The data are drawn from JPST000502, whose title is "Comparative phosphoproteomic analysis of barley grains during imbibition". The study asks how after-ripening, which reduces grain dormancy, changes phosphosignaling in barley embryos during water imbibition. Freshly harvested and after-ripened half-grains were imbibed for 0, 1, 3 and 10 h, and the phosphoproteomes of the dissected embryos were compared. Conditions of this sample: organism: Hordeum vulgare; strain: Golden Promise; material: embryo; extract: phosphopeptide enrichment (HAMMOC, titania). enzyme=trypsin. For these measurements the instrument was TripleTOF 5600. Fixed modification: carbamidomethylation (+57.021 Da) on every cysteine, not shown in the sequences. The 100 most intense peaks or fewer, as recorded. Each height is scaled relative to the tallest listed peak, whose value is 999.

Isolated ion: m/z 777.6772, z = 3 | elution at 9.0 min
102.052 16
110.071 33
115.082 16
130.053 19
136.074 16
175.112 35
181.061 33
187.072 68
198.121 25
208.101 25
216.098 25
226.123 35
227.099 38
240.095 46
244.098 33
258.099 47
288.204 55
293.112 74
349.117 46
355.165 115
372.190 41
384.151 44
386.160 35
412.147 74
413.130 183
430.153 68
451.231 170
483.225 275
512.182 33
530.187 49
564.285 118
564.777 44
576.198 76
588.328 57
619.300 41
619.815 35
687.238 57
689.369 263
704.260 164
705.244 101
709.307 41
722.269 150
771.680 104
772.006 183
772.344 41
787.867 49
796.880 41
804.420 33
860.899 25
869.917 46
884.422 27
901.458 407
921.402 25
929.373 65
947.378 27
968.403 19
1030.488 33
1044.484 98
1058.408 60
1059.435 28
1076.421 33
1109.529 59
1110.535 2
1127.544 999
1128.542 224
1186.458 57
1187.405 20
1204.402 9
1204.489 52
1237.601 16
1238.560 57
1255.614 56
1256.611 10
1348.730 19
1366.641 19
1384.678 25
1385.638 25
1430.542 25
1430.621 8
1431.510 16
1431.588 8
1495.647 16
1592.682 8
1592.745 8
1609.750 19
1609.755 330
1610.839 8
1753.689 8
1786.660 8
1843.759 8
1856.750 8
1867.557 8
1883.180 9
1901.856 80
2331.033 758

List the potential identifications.
QDGEYEPQEQPEPDTHYIR
Confidence: near certain

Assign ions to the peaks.
H immonium	110.071
Y immonium	136.074
int(GE)	187.072
a2	216.098
b2	244.098
y2	288.204
int(EPQ)	355.165
b4-H2O	412.147
b4-NH3	413.130
b4	430.153
y7^2	451.231
int(PQEQ)	483.225
y9^2	564.285
b5-NH3	576.198
y4	588.328
y10-H2O^2	619.300
y5	689.369
b6-H2O	704.260
b6-NH3	705.244
b6	722.269
parent-H2O^3	771.680
parent-NH3^3	772.006
parent-NH3^3 isotope	772.344
y13-NH3^2	796.880
y14-H2O^2	860.899
y14^2	869.917
y7-NH3	884.422
y7	901.458
b8-H2O	929.373
b8	947.378
y8	1030.488
y17^2	1044.484
b9-H2O	1058.408
b9	1076.421
y9-H2O	1109.529
y9-H2O isotope	1110.535
y9	1127.544
y9 isotope	1128.542
b10-H2O	1186.458
b10	1204.489
y10-H2O	1237.601
y10-NH3	1238.560
y10	1255.614
y10 isotope	1256.611
y11-H2O	1366.641
y11	1384.678
b12	1430.542
y13-NH3	1592.745
y13	1609.755
y15	1901.856
parent	2331.033

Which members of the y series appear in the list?
y2, y4, y5, y7, y8, y9, y10, y11, y13, y14, y15 and y17.